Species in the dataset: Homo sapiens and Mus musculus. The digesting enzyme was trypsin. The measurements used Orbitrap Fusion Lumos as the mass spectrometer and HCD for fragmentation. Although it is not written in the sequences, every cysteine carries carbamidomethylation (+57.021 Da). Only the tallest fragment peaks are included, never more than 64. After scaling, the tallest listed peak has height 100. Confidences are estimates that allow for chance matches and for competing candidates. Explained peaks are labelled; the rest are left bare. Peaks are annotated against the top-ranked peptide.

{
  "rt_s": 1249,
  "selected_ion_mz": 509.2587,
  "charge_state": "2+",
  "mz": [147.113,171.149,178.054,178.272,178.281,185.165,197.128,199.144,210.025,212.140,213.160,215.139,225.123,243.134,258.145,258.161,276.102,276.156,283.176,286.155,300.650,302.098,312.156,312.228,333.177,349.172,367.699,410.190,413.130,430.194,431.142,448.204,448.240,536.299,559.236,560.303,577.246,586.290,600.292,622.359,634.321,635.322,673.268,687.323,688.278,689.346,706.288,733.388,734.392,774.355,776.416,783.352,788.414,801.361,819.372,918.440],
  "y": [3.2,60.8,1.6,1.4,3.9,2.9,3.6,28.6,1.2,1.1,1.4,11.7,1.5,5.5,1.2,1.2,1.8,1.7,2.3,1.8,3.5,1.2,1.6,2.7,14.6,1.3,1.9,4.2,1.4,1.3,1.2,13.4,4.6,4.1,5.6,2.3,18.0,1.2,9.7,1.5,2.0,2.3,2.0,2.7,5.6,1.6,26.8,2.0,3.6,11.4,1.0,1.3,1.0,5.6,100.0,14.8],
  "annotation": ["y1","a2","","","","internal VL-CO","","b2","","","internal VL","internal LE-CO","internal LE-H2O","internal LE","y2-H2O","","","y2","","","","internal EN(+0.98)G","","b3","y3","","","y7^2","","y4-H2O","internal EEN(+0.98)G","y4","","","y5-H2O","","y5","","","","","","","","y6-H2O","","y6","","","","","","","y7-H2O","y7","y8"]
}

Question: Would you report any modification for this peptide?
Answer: Yes: deamidation on N6.

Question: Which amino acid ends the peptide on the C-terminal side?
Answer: Residue: lysine (K).

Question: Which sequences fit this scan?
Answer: VVLEEN(+0.98)GEK
Reliability: 99%
Next best: none close

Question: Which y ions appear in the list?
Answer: y1, y2, y3, y4, y5, y6, y7 and y8.

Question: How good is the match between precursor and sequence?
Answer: From the calculated m/z, 509.2586, an error of +0.2 ppm follows.

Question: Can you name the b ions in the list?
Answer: b2 and b3.

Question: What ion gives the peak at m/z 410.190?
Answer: The ion observed at m/z 410.190 is y7^2. It represents the last 7 residues (LEENGEK), charge 2+.